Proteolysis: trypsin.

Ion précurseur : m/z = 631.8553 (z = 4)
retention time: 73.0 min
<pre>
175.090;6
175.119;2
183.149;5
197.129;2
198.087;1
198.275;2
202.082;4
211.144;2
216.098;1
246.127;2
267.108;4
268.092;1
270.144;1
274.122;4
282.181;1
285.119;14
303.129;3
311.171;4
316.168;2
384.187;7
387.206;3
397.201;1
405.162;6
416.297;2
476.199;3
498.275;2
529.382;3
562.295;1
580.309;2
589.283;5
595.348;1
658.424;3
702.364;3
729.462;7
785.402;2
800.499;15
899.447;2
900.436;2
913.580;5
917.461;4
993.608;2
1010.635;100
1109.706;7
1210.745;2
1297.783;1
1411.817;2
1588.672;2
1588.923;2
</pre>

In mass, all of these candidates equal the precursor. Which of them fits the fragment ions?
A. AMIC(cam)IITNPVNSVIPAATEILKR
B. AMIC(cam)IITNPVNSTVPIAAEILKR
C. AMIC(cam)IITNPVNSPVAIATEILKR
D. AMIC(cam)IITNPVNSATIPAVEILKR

Choose B, AMIC(cam)IITNPVNSTVPIAAEILKR. b and y ions matched to peaks: 12 for A, 17 for B, 12 for C and 12 for D.

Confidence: 99%
Matched peaks:
175.090 → a2
175.119 → y1
183.149 → internal PI-CO
197.129 → internal PV
198.087 → internal TN-H2O
202.082 → internal NS
211.144 → internal PI
216.098 → internal TN
246.127 → internal IC(cam)-CO
274.122 → internal IC(cam)
282.181 → internal PIA
285.119 → internal NST-H2O
303.129 → internal NST
311.171 → internal NPV
316.168 → b3
387.206 → internal IC(cam)I
405.162 → internal MIC(cam)
416.297 → y3
476.199 → b4
529.382 → y4
589.283 → b5
595.348 → internal PIAAEI
658.424 → y5
702.364 → b6
729.462 → y6
785.402 → b7-H2O
800.499 → y7
899.447 → b8-H2O
900.436 → b8-NH3
913.580 → y8
917.461 → b8
993.608 → y9-NH3
1010.635 → y9
1109.706 → y10
1210.745 → y11
1297.783 → y12
1411.817 → y13